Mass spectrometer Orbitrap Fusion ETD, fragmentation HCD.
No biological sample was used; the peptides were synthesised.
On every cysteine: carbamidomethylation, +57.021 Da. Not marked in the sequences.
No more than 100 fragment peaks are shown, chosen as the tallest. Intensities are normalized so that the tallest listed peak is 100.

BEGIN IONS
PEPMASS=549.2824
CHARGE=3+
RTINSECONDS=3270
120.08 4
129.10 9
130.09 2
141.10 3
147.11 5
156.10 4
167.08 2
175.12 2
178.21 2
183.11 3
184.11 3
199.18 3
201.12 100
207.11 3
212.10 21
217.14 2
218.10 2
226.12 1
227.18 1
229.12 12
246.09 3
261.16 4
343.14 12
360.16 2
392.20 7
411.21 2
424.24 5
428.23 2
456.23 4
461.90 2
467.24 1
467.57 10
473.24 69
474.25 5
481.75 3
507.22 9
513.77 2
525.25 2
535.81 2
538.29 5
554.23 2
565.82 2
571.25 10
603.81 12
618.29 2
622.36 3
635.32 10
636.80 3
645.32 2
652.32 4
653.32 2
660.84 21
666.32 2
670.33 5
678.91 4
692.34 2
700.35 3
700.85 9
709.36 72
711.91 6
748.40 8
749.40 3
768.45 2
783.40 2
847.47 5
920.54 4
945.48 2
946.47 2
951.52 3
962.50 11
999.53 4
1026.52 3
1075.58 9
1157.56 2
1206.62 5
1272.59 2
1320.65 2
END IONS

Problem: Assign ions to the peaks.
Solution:
129.10	y1-H2O
130.09	y1-NH3
147.11	y1
184.11	PN-CO internal
201.12	a2
212.10	PN internal
218.10	NM-CO internal
229.12	b2
246.09	NM internal
261.16	y2
343.14	PNM internal
360.16	MLD internal
392.20	y3
424.24	y7++
456.23	IPNM internal
473.24	y12+++
481.75	y8++
507.22	y4
538.29	y9++
554.23	b5-NH3
571.25	b5
603.81	y10++
618.29	y5-NH3
635.32	y5
652.32	y11-NH3++
660.84	y11++
666.32	b6-H2O
670.33	PNMLDV internal
700.35	y12-H2O++
700.85	y12-NH3++
709.36	y12++
748.40	y6
749.40	y6 isotope
847.47	y7
945.48	y8-NH3
946.47	y8-NH3 isotope
962.50	y8
1075.58	y9
1206.62	y10
1320.65	y11

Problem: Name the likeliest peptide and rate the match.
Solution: DIPNMLDVLKDMNK
Match probability: 0.99